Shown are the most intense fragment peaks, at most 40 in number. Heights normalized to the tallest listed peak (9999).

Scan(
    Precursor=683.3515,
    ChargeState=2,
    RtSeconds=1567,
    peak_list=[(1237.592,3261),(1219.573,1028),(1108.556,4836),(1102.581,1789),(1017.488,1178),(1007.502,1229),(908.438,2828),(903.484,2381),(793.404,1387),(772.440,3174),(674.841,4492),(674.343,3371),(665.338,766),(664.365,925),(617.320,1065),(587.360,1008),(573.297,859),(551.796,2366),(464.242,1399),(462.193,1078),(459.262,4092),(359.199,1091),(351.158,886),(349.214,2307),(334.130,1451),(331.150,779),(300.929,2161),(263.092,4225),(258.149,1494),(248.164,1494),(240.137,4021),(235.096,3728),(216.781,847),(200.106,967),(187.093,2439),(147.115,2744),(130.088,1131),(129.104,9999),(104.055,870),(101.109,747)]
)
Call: KETVDETVDTTK
Certainty: 99%
Competing matches: n/a
PTMs: none | Elemental formula: C56H96N14O25 | Monoisotopic mass: 1364.6671 Da | Error: +15.6 ppm | Share of listed intensity explained: 59% | Bond coverage: 10 of 11 | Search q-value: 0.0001 | Precursor neutral mass: 1364.688 Da | Residues whose order the peaks leave open: T7-V8
Interpreted peaks:
147.115	y1
248.164	y2
349.214	y3
464.242	y4
664.365	y6
793.404	y7
908.438	y8
1007.502	y9
1108.556	y10
1237.592	y11
258.149	b2
359.199	b3
573.297	b5
1017.488	b9
1219.573	b11
129.104	y1-18
130.088	y1-17
240.137	b2-18
101.109	a1
674.343	prec-18(2+)
674.841	prec-17(2+)

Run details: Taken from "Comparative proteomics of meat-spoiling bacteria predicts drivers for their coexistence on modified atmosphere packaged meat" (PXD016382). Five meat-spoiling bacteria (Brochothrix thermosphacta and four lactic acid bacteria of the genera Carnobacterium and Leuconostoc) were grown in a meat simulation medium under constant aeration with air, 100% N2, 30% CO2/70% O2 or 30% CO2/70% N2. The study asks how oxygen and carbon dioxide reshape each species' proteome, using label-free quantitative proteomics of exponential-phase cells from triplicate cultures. Sample conditions: material: bacterial cells; medium: meat simulation medium; time: exponential growth phase. The protease here was trypsin. The mass spectrometer used was Q Exactive HF-X, with HCD as the fragmentation method.